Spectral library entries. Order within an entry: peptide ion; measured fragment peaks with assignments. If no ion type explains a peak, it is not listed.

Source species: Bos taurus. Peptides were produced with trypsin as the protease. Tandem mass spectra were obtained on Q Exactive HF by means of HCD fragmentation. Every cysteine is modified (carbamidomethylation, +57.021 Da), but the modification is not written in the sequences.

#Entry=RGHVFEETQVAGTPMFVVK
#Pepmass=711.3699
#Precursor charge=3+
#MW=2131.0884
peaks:
- 147.112=19 y1
- 171.113=8 internal VA
- 212.102=9 internal TQ-H2O
- 230.112=20 internal TQ
- 246.181=17 y2
- 249.124=67 internal FE-CO
- 259.093=11 internal EE
- 277.118=100 internal FE
- 299.169=10 b5^2
- 345.249=11 y3
- 351.188=18 b3
- 376.169=16 internal PMF
- 406.161=31 internal FEE
- 422.264=18 a4
- 428.210=18 b7^2
- 450.259=37 b4
- 469.728=31 b8-H2O^2
- 475.238=21 internal PMFV
- 478.736=18 b8^2
- 533.758=16 b9-H2O^2
- 534.250=9 b9-NH3^2
- 542.763=29 b9^2
- 574.303=11 internal PMFVV
- 592.297=21 b10^2
- 597.332=32 b5
- 720.413=52 y6
- 726.361=19 b6
- 855.412=37 b7
- 860.470=12 y8-H2O
- 878.481=81 y8
- 949.519=92 y9
- 956.452=19 b8
- 1048.587=34 y10
- 1084.520=50 b9
- 1183.596=11 b10
Estimated confidence: 0.99